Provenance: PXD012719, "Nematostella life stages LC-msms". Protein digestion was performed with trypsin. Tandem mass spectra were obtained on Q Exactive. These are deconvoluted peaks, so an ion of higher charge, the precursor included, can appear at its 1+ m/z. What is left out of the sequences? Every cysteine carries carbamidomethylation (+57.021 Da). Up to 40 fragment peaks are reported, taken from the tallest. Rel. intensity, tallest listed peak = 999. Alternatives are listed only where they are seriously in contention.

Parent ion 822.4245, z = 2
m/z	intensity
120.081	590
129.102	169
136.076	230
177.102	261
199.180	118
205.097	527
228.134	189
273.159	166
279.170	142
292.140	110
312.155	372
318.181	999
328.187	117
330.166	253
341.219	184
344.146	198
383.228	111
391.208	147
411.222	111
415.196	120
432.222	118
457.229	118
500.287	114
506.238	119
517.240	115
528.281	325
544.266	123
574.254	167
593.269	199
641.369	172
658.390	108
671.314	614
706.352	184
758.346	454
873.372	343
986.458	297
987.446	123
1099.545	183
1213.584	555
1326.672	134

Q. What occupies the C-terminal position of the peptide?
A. It is phenylalanine (F).

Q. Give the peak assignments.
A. 120.081 -> immonium F, 177.102 -> a2, 205.097 -> b2, 228.134 -> IN internal, 292.140 -> PGH internal, 318.181 -> b3, 341.219 -> LIN internal, 391.208 -> PGHV internal, 506.238 -> PGHVD internal, 517.240 -> y4, 528.281 -> b5-NH3, 641.369 -> b6-NH3, 658.390 -> b6, 671.314 -> y6, 758.346 -> y7, 873.372 -> y8, 986.458 -> y9, 1099.545 -> y10, 1213.584 -> y11, 1326.672 -> y12

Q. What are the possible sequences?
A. GFLINLIDSPGHVDF [very strong, 99%]

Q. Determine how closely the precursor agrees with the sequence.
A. m/z (calc) = 822.4250; error = -0.6 ppm.

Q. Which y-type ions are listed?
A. y4, y6, y7, y8, y9, y10, y11 and y12.

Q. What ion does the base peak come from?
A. The ion observed at m/z 318.181 is b3. It represents the first 3 residues (GFL), charge 1+.